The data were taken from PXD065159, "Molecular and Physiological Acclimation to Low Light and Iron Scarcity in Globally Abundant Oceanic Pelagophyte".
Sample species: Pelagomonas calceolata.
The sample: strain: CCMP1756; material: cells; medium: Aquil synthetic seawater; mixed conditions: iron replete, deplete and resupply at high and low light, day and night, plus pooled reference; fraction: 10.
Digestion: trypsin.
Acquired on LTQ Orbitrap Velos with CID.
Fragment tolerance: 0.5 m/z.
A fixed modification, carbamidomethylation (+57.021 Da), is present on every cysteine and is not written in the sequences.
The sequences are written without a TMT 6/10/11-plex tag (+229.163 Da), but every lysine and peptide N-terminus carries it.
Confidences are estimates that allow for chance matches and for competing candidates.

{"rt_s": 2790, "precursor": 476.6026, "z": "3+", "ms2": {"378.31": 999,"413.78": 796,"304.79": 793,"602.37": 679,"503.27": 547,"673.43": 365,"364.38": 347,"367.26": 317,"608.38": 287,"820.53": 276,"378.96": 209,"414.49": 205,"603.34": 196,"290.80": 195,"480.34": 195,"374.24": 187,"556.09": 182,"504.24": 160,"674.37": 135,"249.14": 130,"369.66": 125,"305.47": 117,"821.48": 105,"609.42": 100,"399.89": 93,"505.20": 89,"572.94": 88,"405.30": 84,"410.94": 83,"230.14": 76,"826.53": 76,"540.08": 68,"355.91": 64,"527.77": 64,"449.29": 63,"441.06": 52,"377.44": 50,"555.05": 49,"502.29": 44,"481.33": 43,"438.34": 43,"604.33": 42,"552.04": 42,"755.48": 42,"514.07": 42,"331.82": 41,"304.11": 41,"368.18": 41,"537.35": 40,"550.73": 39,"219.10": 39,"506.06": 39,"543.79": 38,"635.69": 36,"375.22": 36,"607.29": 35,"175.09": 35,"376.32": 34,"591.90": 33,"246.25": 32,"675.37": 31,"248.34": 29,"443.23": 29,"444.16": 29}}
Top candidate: HLQFAVEQAR (confidence 0.99)
PTMs: only the fixed ones
Chemical formula: C61[13C]4H103N18[15N]O17
Matched intensity: 68%
Cleavages seen: 9 of 9
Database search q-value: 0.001
Protein: Uncharacterized protein (PECAL_2P24290, A0A8J2WVS5)
Residues: 406-415
Organism: Pelagomonas calceolata
Annotated peaks: y1 at 175.09; y2 at 246.25; b3^2+ at 304.79; b1 at 367.26; b1 isotope at 368.18; y3 at 374.24; y3 isotope at 375.22; b4^2+ at 378.31; y7^2+ at 410.94; b5^2+ at 413.78; b2 at 480.34; b2 isotope at 481.33; y4 at 503.27; y4 isotope at 504.24; b8^2+ at 591.90; y5 at 602.37; y5 isotope at 603.34; b3 at 608.38; b3 isotope at 609.42; y6 at 673.43; y6 isotope at 674.37; b4 at 755.48; y7 at 820.53; y7 isotope at 821.48; b5 at 826.53